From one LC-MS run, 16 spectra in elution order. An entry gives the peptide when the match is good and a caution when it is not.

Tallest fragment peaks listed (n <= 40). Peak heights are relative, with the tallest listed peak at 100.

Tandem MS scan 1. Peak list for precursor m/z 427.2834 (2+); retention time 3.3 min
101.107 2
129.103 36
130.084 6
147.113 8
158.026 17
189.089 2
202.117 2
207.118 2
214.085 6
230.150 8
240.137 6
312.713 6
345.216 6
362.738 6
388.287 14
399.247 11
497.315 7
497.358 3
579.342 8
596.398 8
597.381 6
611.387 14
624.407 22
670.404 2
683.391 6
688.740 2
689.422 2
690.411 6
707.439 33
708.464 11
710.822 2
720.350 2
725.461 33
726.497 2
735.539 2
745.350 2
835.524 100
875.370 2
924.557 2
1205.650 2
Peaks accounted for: a1 (101.107), y1-18 (129.103), y1-17 (130.084), y1 (147.113), b2 (230.150), y5^2+ (312.713), y3 (388.287), y5 (624.407), y6 (725.461)
Peptide candidates: {"KTHVLKK": "toss-up, 55%"}

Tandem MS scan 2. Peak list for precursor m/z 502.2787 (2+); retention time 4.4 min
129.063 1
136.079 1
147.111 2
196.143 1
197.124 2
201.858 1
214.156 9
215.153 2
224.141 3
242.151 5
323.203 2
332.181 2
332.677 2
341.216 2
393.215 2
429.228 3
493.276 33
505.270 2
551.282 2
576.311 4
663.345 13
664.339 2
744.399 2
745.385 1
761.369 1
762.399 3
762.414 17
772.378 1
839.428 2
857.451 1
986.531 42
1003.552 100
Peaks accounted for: y1 (147.111), a2 (214.156), b2-18 (224.141), b2 (242.151), b3 (341.216), b8^2+ (429.228), precursor-18^2+ (493.276), y4 (505.270), y5 (576.311), y6 (663.345), y7-18 (744.399), y7-17 (745.385), y7 (762.414), b8 (857.451), precursor (1003.552)
Peptide candidates: {"QIVSASRDK": "very likely, 90%"}
Elemental formula: C41H74N14O15; Matched intensity: 75%; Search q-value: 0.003

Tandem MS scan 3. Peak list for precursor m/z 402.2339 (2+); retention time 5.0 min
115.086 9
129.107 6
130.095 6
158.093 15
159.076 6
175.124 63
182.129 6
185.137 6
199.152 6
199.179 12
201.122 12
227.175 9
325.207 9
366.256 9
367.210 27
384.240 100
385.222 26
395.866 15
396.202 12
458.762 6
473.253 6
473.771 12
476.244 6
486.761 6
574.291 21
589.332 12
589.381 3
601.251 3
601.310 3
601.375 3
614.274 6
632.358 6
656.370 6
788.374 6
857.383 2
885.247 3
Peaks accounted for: no ion series assigned
Peptide candidates: none found

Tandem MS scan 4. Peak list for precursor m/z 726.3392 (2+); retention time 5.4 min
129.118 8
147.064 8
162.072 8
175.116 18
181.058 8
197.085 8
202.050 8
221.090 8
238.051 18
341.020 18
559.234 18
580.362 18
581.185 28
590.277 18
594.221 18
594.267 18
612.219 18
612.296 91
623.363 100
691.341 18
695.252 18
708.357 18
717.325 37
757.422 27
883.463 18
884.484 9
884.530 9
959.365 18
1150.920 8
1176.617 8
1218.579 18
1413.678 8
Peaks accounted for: no ion series assigned
Peptide candidates: unassigned

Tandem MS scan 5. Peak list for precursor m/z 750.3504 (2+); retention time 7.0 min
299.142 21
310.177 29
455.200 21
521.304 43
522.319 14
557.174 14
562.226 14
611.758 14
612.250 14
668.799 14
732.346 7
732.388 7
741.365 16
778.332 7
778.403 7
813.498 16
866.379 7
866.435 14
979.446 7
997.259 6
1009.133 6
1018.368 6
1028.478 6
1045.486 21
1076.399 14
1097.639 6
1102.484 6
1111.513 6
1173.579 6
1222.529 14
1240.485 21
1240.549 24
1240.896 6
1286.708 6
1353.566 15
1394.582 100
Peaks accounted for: a2 (299.142), y2 (310.177), b3 (455.200), y9-17 (1028.478), y9 (1045.486), y10 (1173.579), b11 (1353.566)
Peptide candidates: {"YYQTQNPSHAYK": "toss-up, 40%"}

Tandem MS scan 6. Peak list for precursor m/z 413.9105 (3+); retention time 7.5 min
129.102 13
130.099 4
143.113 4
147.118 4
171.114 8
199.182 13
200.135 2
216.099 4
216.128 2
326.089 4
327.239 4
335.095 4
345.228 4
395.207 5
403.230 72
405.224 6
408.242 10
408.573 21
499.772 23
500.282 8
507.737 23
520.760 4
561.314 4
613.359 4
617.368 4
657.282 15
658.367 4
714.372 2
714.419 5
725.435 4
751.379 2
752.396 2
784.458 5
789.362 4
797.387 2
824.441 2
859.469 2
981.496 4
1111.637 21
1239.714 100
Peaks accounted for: no ion series assigned
Peptide candidates: no reliable match

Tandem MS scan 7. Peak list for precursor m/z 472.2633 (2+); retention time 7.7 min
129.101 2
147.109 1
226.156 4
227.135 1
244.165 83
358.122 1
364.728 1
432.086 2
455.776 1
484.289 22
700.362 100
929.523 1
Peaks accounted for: no ion series assigned
Peptide candidates: unassigned

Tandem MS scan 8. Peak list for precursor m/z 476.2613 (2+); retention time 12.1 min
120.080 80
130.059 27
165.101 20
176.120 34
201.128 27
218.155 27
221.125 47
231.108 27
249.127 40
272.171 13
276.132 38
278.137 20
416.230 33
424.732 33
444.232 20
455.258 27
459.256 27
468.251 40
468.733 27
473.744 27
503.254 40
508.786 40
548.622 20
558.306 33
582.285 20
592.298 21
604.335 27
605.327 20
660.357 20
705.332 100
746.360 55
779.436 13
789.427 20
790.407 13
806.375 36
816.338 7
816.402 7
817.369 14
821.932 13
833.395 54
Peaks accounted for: no ion series assigned
Peptide candidates: no reliable match

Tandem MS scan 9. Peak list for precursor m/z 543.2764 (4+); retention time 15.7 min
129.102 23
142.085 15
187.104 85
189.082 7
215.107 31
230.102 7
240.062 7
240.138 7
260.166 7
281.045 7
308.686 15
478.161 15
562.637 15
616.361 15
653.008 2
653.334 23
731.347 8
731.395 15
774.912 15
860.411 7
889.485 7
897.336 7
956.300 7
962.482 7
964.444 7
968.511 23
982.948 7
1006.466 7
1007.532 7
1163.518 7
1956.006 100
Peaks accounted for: a2 (187.104), b2 (215.107), y5^2+ (308.686), y5 (616.361), y6 (731.395), y7 (860.411), y17 (1956.006)
Peptide candidates: {"DVAEAHLVAFEKEDAKNQR": "toss-up, 60%"}

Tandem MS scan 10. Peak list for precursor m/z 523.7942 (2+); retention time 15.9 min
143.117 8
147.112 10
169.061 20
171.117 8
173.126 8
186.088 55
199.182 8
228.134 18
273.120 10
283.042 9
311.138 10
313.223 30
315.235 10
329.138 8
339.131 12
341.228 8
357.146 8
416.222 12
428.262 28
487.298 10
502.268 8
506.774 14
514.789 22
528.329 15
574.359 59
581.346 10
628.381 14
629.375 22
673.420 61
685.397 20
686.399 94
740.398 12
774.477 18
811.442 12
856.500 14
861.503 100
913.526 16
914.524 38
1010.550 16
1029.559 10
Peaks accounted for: y1 (147.112), b2-17 (169.061), b2 (186.088), NL internal (228.134), b3 (273.120), b4-17 (357.146), precursor-18^2+ (514.789), y5 (574.359), y6 (673.420), y7 (774.477), y8 (861.503)
Peptide candidates: {"ANSTVSNLLK": "very likely, 85%"}
Elemental formula: C44H79N13O16; Matched intensity: 44%; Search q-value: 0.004

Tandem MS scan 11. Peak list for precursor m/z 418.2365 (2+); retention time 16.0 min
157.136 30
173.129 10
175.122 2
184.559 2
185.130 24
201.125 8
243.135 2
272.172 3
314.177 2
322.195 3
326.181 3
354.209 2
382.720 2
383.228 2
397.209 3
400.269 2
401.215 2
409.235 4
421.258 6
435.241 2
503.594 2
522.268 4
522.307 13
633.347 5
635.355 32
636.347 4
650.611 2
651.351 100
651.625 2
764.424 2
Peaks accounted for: a2 (157.136), TV-28 internal (173.129), y1 (175.122), b2 (185.130), TV internal (201.125), IE internal (243.135), b3 (314.177), y2 (322.195), y5^2+ (326.181), y6^2+ (382.720), b4-18 (397.209), precursor-18^2+ (409.235), y3 (421.258), y4 (522.307), y5-18 (633.347), y5 (651.351), y6 (764.424)
Peptide candidates: {"AIETVFR": "very likely, 90%"}
Elemental formula: C38H62N10O11; Matched intensity: 78%; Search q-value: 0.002

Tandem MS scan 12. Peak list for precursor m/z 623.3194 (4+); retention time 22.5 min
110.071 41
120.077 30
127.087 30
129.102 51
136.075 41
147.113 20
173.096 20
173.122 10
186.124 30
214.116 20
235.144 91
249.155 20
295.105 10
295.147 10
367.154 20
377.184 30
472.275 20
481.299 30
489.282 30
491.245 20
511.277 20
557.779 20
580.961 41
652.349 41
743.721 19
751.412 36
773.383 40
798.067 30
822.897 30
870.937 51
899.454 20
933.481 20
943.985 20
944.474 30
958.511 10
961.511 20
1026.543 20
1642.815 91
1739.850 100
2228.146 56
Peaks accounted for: immonium H (110.071), y1-18 (129.102), immonium Y (136.075), y1 (147.113), a2 (235.144), b3 (377.184), NVKF internal (489.282), y10-18^2+ (557.779), b6 (751.412), y14^2+ (773.383), y17^2+ (943.985), y15 (1642.815), y16 (1739.850), y20 (2228.146)
Peptide candidates: {"VYNVKFPPGDQLHTEETGAFLK": "very likely, 90%"}
Elemental formula: C115H172N28O34; Matched intensity: 52%; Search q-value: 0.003

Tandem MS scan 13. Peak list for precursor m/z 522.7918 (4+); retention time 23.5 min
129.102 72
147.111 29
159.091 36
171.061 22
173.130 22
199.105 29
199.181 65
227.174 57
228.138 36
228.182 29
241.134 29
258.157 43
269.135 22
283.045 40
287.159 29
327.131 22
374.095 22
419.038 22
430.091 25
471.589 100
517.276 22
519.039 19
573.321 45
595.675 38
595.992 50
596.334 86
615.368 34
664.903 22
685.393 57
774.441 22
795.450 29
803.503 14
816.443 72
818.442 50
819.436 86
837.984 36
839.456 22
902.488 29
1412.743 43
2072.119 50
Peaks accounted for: no ion series assigned
Peptide candidates: no confident match

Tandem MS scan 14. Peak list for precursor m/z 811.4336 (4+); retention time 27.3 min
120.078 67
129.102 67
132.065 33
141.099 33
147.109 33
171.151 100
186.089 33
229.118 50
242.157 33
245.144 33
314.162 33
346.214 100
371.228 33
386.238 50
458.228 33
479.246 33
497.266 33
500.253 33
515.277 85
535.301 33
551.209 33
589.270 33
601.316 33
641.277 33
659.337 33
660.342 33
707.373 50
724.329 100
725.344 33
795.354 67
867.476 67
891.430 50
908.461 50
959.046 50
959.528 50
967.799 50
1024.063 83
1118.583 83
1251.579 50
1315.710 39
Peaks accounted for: no ion series assigned
Peptide candidates: not identified

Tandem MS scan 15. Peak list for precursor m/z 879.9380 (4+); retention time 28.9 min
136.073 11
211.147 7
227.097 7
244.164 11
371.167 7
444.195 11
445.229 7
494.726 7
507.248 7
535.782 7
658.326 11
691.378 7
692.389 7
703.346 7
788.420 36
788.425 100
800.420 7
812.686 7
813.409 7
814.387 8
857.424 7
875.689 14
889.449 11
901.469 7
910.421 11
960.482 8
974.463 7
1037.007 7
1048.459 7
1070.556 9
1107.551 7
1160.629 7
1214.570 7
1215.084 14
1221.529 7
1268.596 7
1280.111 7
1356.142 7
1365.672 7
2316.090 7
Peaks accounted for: y5 (507.248), y11-18^2+ (535.782), y7 (691.378), y8 (788.425), precursor-17^4+ (875.689), y11-18 (1070.556), b21^2+ (1215.084), b24-18^2+ (1356.142), b20 (2316.090)
Peptide candidates: {"SEPELFDKEEPVETIEKDAEIQATPLASSTGR": "toss-up, 60%"}

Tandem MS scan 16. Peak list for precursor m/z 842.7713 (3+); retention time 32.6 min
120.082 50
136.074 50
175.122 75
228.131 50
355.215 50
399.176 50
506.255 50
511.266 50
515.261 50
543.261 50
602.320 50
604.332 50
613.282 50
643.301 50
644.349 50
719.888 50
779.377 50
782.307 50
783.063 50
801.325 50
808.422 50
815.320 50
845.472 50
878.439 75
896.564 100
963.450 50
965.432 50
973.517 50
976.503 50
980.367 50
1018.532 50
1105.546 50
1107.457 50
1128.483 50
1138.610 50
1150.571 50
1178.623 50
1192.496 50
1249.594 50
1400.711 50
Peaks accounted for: immonium F (120.082), immonium Y (136.074), b3 (228.131), y11^2+ (602.320), y6 (604.332), y9 (976.503), y22^2+ (1178.623)
Peptide candidates: {"GLGFVTVRDGTGYVQC[Carbamidomethyl]VLTGDLAK": "toss-up, 50%"}

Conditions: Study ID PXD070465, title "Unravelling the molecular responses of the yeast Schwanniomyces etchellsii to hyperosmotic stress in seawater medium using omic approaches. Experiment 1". Sample details: organism: Schwanniomyces etchellsii; strain: CECT 11406; material: yeast cells. The sample was digested using trypsin. Mass spectrometer: TripleTOF 6600+.